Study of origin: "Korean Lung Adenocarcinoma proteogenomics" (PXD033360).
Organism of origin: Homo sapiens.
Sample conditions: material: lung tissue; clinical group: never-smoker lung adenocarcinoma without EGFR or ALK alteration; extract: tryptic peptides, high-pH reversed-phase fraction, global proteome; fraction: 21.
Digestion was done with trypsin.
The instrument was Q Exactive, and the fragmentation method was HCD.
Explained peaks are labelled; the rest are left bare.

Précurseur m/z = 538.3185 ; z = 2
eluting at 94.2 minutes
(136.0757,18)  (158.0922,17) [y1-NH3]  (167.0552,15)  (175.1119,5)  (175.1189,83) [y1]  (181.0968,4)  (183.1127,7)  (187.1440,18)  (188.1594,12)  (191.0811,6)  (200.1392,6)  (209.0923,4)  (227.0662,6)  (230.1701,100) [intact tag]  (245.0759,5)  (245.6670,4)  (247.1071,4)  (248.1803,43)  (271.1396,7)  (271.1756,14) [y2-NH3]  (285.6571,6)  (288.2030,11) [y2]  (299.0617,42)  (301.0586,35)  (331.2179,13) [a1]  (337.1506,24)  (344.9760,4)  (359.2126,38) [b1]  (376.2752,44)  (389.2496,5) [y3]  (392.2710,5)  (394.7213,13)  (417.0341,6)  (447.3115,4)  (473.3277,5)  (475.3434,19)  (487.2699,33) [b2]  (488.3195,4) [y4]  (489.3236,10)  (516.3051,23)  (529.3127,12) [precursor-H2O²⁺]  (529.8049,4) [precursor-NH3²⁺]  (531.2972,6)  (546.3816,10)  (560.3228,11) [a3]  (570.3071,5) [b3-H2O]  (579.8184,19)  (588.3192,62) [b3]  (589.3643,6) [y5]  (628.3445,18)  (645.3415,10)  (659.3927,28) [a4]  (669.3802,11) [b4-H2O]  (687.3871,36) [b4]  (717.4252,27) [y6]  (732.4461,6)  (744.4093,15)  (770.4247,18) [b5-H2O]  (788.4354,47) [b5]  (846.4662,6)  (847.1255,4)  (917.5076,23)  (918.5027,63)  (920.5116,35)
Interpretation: (+229.16)-EQTVTIR
Confidence in the match: 99%
Mods: a TMT 6/10/11-plex tag on the N-terminus | Formula: C43[13C]4H83N12[15N]O15 | Calculated mass: 1074.6236 Da | Precursor mass error: -1.1 ppm | Backbone bonds with an ion: 6 of 6 | Species: Homo sapiens